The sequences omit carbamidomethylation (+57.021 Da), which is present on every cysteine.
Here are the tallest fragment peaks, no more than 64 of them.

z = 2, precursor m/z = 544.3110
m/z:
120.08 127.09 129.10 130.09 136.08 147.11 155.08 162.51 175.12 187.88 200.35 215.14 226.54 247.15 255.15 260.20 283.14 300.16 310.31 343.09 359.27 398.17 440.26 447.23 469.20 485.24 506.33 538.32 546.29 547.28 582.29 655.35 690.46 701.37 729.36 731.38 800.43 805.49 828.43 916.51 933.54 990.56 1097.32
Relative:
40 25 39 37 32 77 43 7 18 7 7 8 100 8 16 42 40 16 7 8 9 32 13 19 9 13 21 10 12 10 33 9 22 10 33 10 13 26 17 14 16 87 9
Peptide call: PGQDALFVIK
Conf.: secure
Formula: C51H82N12O14
Theoretical neutral mass: 1086.6073 Da
Mass error: +0.1 ppm
Intensity explained: 72%
Source protein: Uncharacterized protein (FOMPIDRAFT_1023367, S8EDJ6)
Location: 170-179
Measured neutral mass: 1086.607 Da
Cleavage: one end was not made by the enzyme
Order not shown by the fragments: none
Assigned peaks: 990.56: y(9), 147.11: y(1), 155.08: b(2), 260.20: y(2), 283.14: b(3), 120.08: imm F, 129.10: y(1)-H2O, 130.09: y(1)-NH3, 729.36: b(7), 582.29: b(6), 398.17: b(4), 805.49: y(7), 127.09: a(2), 690.46: y(6), 506.33: y(4), 447.23: internal-DALF, 828.43: b(8), 255.15: a(3), 300.16: internal-DAL, 933.54: y(8), 916.51: y(8)-NH3, 800.43: a(8), 469.20: b(5), 359.27: y(3), 247.15: internal-FV

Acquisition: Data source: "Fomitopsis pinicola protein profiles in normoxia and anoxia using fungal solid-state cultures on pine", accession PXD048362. In terms of species, the sample is from Fomitopsis pinicola. Proteins were subjected to digestion with trypsin. Spectra from Orbitrap Exploris 480.